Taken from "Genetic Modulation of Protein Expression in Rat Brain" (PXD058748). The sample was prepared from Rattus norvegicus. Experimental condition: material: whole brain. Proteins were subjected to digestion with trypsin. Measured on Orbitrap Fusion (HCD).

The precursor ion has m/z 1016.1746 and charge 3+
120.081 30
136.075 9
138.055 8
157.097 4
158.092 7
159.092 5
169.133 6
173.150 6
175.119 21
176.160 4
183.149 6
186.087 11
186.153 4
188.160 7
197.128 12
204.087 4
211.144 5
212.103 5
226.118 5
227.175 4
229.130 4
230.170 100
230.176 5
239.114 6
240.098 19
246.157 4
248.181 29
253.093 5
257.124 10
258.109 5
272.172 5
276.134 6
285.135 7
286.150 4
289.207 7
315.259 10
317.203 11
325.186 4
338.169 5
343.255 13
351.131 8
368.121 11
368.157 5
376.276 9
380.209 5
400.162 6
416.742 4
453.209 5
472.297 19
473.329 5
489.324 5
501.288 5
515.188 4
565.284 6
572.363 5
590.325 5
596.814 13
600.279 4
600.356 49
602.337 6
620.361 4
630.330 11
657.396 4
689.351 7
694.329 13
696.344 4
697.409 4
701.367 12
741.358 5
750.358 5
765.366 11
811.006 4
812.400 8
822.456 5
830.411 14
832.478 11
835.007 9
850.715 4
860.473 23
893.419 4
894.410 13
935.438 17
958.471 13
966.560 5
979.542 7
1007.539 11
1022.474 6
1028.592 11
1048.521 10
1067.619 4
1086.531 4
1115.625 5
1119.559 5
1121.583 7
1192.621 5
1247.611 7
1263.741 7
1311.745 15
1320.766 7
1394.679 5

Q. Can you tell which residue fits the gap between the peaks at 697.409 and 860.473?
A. That is a gap of 163.064, so it matches tyrosine (Y) (residue mass 163.063).

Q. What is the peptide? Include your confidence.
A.
1. [TMT6plex]-LEQPYFNANAQFFQALGQC[Carbamidomethyl]SSLQR [99%]

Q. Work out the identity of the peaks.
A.
120.081 → immonium F
136.075 → immonium Y
158.092 → y1-NH3
175.119 → y1
230.170 → cleaved tag
257.124 → internal-ANA
286.150 → y2-NH3
315.259 → a1
343.255 → b1
472.297 → b2
572.363 → a3
590.325 → y5
600.356 → b3
697.409 → b4
750.358 → y6
832.478 → a5
860.473 → b5
935.438 → y8
979.542 → a6
1007.539 → b6
1048.521 → y9
1119.559 → y10
1121.583 → b7
1192.621 → b8
1247.611 → y11
1394.679 → y12

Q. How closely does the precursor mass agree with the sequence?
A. m/z calculated: 1016.1729. Resulting error: +1.6 ppm.

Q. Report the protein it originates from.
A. F-box and leucine-rich repeat protein 18 (Fbxl18, D3ZU50), residues 647 to 670 (other genes whose proteins hold it: 1).

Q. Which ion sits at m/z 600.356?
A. It is b3 at m/z 600.356: the first 3 residues (LEQ), charge 1+.

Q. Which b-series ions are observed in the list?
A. b1, b2, b3, b4, b5, b6, b7 and b8.